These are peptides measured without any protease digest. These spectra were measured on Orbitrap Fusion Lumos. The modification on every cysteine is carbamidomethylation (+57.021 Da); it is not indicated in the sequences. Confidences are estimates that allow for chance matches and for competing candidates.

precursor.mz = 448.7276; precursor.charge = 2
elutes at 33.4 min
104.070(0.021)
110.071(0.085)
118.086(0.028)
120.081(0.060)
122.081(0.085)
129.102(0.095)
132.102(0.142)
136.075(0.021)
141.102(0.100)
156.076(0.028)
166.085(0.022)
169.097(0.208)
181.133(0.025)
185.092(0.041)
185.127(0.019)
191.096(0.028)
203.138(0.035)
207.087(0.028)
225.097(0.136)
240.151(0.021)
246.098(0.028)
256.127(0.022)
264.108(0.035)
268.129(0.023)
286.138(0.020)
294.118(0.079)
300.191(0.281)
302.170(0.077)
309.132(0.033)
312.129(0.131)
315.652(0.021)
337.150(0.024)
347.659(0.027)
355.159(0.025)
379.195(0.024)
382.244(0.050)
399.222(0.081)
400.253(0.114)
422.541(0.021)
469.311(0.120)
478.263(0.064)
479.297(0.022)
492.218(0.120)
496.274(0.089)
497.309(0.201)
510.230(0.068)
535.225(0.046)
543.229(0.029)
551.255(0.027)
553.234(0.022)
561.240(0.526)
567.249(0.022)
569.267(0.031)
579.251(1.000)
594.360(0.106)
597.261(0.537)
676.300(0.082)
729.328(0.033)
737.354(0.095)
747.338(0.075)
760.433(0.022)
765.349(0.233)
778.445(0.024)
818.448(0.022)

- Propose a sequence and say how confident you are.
  1. HSSPTSPAL - confident

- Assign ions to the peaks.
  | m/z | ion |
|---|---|
| 132.102 | y1+ |
| 203.138 | y2+ |
| 300.191 | y3+ |
| 225.097 | b2+ |
| 312.129 | b3+ |
| 510.230 | b5+ |
| 597.261 | b6+ |
| 347.659 | b7++ |
| 765.349 | b8+ |
| 185.127 | y2-H2O+ |
| 207.087 | b2-H2O+ |
| 294.118 | b3-H2O+ |
| 492.218 | b5-H2O+ |
| 579.251 | b6-H2O+ |
| 676.300 | b7-H2O+ |
| 747.338 | b8-H2O+ |
| 569.267 | a6+ |
| 737.354 | a8+ |
| 141.102 | PA-CO internal |
| 169.097 | PA internal |
| 185.092 | SP internal |
| 256.127 | SPA internal |
| 268.129 | SPT-H2O internal |
| 286.138 | SPT internal |
| 110.071 | Imm-H |
Probable second peptide in the scan: KVATPPPSV/2 at m/z 448.27, with y1+ 118.086, y3+ 302.170, y4+ 399.222, b4+ 400.253, y5+ 496.274, b5+ 497.309, b6+ 594.360, b8+ 778.445